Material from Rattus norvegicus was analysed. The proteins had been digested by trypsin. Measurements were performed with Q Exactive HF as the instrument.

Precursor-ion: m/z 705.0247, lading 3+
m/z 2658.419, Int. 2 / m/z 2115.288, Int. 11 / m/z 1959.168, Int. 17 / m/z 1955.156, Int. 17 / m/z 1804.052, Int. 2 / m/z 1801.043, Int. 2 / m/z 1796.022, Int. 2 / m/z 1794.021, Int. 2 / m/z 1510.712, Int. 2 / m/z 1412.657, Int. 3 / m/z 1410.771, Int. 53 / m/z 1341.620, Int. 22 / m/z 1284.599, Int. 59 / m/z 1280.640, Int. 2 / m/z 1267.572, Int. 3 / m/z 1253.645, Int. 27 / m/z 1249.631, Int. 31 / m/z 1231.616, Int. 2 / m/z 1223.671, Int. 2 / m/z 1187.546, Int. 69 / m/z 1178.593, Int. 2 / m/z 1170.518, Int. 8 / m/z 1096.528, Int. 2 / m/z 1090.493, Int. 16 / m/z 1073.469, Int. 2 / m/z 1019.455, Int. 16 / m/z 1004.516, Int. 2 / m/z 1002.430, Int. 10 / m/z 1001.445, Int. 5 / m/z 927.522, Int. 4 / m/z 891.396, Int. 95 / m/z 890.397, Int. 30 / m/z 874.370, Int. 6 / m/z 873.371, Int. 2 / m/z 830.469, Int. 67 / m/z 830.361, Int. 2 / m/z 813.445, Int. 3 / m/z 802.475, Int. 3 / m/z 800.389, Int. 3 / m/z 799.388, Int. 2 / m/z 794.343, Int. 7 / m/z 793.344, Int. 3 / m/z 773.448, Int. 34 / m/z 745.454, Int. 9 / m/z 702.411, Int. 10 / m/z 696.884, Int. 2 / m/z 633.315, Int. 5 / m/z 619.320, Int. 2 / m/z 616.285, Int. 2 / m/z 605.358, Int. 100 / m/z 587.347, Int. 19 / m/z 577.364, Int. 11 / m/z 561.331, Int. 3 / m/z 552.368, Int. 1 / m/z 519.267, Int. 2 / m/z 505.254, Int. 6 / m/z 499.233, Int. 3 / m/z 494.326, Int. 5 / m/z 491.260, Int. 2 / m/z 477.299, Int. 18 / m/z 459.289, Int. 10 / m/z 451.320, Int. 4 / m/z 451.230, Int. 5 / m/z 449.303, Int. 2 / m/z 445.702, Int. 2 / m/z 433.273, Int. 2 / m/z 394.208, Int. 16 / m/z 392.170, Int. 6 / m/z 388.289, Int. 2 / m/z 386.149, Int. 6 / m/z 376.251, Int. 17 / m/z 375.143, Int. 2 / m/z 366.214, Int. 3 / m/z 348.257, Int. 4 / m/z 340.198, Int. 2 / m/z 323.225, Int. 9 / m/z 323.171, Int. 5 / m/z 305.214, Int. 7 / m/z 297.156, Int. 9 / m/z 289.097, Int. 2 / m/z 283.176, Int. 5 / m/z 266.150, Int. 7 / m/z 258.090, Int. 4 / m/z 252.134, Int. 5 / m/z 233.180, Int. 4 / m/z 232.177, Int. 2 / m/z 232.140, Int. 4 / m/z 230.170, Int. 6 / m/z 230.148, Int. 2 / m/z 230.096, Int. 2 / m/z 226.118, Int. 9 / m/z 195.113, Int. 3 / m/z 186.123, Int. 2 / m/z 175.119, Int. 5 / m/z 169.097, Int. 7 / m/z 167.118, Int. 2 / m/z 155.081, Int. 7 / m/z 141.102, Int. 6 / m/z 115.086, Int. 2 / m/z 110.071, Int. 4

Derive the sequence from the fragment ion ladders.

Charge 3+ and m/z 705.0247 put the neutral mass of the precursor at 2112.052 Da.

We read the y series from the C-terminus, starting from water plus a proton (19.018):
y1 175.119: +156.101 = R
y2 232.140: +57.021 = G
y3 392.170: +160.030 = C(+57.02)
y4 505.254: +113.084 = L/I
y5 633.315: +128.061 = Q
y6 793.344: +160.029 = C(+57.02)
y7 890.397: +97.053 = P
From the end of the y ladder to the whole peptide (MH+): 1222.66 = an unassigned stretch

b series (read from the N-terminus; start 1.007, a proton):
b1 376.251: +375.244 = A with the terminal +304.21
b2 477.299: +101.048 = T
b3 605.358: +128.059 = Q
b4 702.411: +97.053 = P
b5 773.448: +71.037 = A
b6 830.469: +57.021 = G
b7 927.522: +97.053 = P
b? 1223.671: +296.149 = an unassigned stretch

Result: [TMTpro]-ATQPAGP(296.149 Da)PC[Carbamidomethyl]QLC[Carbamidomethyl]GR, incomplete where a mass is shown. Leu and Ile weigh the same, so both are written L.

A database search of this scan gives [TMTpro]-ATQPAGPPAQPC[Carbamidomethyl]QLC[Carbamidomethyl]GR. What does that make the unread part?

- PAQ: calculated 296.148, observed 296.149
Its calculated mass is 2112.053 Da, and the precursor gives 2112.052.

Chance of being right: 0.99
Labelled peaks:
mz,ion
605.358,b3
830.469,b6
773.448,b5
890.397,y7
587.347,b3-18
477.299,b2
376.251,b1
394.208,internal-PPAQ
577.364,a3
702.411,b4
459.289,b2-18
297.156,internal-QPA
745.454,a5
226.118,internal-PAG
305.214,tag ion
266.150,internal-PPA
392.170,y3
386.149,internal-QPC[Carbamidomethyl]
505.254,y4
323.171,internal-PAGP
633.315,y5
175.119,y1
252.134,internal-GPP
348.257,a1
927.522,b7
232.140,y2
813.445,b6-17
802.475,a6
793.344,y6
499.233,internal-PC[Carbamidomethyl]QL
616.285,y5-17
1223.671,b10
445.702,y7^2+
491.260,internal-PPAQP
873.371,y7-17
449.303,a2
375.143,y3-17